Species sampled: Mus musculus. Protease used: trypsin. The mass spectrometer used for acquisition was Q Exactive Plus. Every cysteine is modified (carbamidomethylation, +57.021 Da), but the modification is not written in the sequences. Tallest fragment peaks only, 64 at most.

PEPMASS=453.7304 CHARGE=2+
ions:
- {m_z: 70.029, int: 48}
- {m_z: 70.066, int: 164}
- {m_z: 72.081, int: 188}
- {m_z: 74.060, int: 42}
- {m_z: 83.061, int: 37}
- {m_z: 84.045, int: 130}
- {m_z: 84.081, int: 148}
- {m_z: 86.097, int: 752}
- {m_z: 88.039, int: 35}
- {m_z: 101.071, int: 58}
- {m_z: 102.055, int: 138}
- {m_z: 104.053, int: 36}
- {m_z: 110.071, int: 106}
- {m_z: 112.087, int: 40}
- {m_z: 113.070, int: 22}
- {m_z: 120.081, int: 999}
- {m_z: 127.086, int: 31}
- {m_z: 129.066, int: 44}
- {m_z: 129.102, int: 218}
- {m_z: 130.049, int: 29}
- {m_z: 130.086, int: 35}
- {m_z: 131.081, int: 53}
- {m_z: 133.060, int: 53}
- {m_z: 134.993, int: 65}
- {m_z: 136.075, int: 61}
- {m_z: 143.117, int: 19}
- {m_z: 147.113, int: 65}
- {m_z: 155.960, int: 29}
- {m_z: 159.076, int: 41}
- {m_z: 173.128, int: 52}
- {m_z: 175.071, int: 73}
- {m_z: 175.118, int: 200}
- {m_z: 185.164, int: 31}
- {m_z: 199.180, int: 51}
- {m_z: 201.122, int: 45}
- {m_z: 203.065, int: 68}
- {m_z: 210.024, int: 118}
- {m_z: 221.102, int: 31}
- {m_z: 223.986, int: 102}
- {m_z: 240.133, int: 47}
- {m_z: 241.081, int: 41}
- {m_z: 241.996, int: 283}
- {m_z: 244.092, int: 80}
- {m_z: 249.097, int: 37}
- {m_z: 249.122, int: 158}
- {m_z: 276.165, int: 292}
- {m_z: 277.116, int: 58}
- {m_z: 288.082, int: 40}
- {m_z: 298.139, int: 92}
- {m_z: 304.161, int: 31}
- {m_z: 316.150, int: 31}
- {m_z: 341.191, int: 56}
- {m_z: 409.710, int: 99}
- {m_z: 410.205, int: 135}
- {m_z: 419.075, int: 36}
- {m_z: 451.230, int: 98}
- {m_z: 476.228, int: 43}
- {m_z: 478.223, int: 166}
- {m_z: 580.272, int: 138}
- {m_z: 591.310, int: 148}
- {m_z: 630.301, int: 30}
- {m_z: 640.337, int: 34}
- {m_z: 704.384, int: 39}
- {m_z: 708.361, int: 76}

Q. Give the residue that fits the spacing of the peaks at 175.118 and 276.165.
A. Here the gap is 101.047, a match for threonine (T) with its residue mass of 101.048.

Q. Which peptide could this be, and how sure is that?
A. DSLISDTR
Confidence: almost certain
Other possibilities: none

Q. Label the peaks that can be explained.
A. 74.060 -> Imm-T | 86.097 -> Imm-L/I | 88.039 -> a1 | 112.087 -> Imm-R-NH3 | 175.071 -> a2 | 175.118 -> y1 | 203.065 -> b2 | 276.165 -> y2 | 298.139 -> b3-H2O | 316.150 -> b3 | 478.223 -> y4 | 591.310 -> y5 | 704.384 -> y6